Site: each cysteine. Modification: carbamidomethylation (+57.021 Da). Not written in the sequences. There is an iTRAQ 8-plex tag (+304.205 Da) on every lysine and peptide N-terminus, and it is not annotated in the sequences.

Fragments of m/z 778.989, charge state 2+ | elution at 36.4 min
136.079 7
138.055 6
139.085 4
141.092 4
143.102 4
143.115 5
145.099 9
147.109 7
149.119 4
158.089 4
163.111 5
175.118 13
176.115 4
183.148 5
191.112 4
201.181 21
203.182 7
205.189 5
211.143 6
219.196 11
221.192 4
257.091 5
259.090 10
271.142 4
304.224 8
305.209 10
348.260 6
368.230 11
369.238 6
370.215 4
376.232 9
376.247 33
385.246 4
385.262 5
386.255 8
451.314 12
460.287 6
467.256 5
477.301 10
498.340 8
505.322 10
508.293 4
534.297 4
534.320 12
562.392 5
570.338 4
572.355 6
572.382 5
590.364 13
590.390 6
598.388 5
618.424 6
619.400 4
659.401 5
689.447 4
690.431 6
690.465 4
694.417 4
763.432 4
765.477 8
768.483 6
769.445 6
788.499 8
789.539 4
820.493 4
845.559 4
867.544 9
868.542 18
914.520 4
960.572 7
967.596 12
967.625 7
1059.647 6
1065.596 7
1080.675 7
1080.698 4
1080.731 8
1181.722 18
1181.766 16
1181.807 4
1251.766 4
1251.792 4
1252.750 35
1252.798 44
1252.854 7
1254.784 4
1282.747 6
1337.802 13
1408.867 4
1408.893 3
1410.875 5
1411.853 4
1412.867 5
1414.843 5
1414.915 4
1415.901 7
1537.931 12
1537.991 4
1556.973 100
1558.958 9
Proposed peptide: ATLVVGN(deam)VLPLR
Probability correct: 0.25
Measured neutral mass: 1555.963 Da
Ion assignments:
175.118 → y1+
348.260 → a1+
368.230 → y3-NH3+
376.247 → b1+
385.262 → y3+
477.301 → b2+
498.340 → y4+
562.392 → a3+
572.382 → b3-H2O+
590.390 → b3+
689.447 → b4+
769.445 → y7+
960.572 → b7+
967.596 → y9+
1059.647 → b8+
1080.675 → y10+
1181.722 → y11+
1251.766 → b10-H2O+
1252.750 → b10-NH3+
1556.973 → precursor+

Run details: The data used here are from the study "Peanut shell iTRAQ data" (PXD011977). Species of origin: Arachis hypogaea. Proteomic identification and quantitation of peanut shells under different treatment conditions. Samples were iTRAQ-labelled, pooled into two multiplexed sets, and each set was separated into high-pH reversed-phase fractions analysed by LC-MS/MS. Sample conditions: run type: fraction series; material: shell; extract: high-pH reversed-phase peptide fraction; itraq channels: mixed treatment conditions. Proteolysis: trypsin. These spectra were measured on TripleTOF 5600.